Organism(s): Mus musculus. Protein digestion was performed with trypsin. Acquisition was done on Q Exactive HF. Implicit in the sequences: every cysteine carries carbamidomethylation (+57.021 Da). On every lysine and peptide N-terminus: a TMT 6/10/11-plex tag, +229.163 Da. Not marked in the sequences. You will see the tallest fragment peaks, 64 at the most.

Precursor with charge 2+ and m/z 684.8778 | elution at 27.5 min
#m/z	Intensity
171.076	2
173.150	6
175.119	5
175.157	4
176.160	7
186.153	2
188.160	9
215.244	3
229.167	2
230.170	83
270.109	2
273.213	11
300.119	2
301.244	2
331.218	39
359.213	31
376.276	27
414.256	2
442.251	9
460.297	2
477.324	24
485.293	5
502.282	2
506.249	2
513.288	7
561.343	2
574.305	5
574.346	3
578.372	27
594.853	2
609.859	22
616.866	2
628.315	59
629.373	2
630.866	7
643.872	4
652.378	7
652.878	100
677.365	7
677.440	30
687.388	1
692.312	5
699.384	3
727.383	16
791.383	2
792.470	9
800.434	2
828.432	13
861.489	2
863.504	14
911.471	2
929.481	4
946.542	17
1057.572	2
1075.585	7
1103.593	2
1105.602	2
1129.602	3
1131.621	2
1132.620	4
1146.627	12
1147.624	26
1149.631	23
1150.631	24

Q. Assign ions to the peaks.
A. 376.276 -> y(1), 477.324 -> y(2), 578.372 -> y(3), 677.440 -> y(4), 792.470 -> y(5), 863.504 -> y(6), 359.213 -> b(1), 506.249 -> b(2), 692.312 -> b(4), 791.383 -> b(5), 460.297 -> y(2)-NH3, 561.343 -> y(3)-NH3, 946.542 -> y(7)-CH4SO, 442.251 -> b(2)-CH4SO, 513.288 -> b(3)-CH4SO, 628.315 -> b(4)-CH4SO, 727.383 -> b(5)-CH4SO, 828.432 -> b(6)-CH4SO, 929.481 -> b(7)-CH4SO, 331.218 -> a(1), 652.878 -> precursor-CH4SO++, 230.170 -> cleaved tag

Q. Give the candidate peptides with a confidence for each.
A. EM(+15.99)ADVTTK
Probability: 0.99

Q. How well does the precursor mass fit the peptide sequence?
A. The mass error is +2.8 ppm, as the calculated m/z is 684.8759.

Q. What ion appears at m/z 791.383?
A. The m/z 791.383 peak is b(5), meaning the first 5 residues (EMADV), charge 1+.

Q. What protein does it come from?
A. Titin (Ttn, A2ASS6), residues 32327 to 32334.